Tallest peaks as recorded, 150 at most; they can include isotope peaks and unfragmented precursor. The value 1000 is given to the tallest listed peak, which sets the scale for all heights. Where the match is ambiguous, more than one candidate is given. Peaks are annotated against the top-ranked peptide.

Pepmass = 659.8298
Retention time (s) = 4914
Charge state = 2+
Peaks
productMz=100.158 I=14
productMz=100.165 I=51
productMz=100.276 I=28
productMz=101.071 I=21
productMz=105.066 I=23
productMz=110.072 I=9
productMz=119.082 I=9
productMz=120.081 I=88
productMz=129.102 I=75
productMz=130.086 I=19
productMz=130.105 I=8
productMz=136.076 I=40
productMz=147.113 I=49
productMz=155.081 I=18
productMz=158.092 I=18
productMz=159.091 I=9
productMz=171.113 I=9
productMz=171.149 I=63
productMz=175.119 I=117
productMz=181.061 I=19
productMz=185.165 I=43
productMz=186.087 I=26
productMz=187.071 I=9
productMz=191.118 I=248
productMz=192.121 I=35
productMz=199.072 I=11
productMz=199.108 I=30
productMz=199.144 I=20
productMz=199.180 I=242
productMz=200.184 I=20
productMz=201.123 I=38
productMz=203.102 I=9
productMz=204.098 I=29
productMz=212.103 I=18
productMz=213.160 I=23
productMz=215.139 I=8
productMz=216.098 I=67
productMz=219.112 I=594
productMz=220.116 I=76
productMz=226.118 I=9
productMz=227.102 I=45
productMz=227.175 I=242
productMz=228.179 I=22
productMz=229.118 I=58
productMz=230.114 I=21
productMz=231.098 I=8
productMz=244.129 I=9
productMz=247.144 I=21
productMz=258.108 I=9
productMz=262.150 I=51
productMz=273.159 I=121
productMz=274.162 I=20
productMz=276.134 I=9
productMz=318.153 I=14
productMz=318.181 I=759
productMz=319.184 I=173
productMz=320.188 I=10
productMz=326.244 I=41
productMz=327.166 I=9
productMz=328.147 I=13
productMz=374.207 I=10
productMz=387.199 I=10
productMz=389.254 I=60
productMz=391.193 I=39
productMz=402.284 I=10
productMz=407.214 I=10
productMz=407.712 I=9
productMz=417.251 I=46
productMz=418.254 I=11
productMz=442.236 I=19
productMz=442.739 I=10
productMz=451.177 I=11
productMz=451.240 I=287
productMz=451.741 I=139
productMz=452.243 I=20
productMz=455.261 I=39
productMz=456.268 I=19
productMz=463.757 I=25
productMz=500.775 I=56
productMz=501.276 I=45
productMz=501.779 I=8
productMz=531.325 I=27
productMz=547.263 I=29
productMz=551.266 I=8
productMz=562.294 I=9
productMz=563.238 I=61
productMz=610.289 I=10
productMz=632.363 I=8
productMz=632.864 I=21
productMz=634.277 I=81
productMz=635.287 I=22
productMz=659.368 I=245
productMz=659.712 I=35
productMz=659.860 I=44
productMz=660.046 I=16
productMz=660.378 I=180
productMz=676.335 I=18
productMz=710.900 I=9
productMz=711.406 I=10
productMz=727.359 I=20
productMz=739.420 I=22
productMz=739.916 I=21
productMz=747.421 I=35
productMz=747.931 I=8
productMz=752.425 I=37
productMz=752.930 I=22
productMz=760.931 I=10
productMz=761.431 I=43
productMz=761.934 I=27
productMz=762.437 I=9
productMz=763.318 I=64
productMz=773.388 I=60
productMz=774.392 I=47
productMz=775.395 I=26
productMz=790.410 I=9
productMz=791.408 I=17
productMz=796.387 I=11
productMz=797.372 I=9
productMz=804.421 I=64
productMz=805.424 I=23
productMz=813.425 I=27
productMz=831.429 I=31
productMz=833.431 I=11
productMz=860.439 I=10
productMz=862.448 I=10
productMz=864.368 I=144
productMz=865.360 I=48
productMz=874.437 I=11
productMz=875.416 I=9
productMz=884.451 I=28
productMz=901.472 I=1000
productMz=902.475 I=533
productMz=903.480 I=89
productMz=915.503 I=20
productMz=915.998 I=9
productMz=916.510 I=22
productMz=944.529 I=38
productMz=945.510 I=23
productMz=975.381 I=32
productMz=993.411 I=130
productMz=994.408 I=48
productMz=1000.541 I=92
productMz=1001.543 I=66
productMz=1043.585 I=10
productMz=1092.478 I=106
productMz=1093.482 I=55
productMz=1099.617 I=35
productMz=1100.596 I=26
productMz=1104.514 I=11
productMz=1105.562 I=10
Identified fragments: 175.119 -> y1, 262.150 -> y2, 391.193 -> y3, 563.238 -> y5, 634.277 -> y6, 763.318 -> y7, 864.368 -> y8, 993.411 -> y9, 1092.478 -> y10, 227.175 -> b2, 326.244 -> b3, 158.092 -> y1-NH3, 199.180 -> a2, 258.108 -> internal-EAG, 200.184 -> a2 isotope, 228.179 -> b2 isotope, 635.287 -> y6 isotope, 994.408 -> y9 isotope, 1093.482 -> y10 isotope
Peptide: LLVETEAGDESR (prob. 99%)
PTMs: none; Chemical formula: C54H91N15O23; Calculated mass: 1317.6412 Da; Precursor mass error: +2.9 ppm; Share of listed intensity explained: 17%; Backbone bonds with an ion: 9 of 11; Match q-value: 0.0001; Order taken from the database: G8-D9

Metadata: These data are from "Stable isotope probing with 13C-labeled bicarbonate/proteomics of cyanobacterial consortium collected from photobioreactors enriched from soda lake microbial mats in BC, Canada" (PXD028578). Experimental condition: organism: cyanobacterial consortium (Candidatus Phormidium alkaliphilum with heterotrophic bacteria); material: cell pellet; treatment: 13C-bicarbonate (2% 13C); setting: stirred photobioreactor, 16:8 h light:dark. Digested with trypsin. The spectra come from Q Exactive, and fragmentation was by HCD.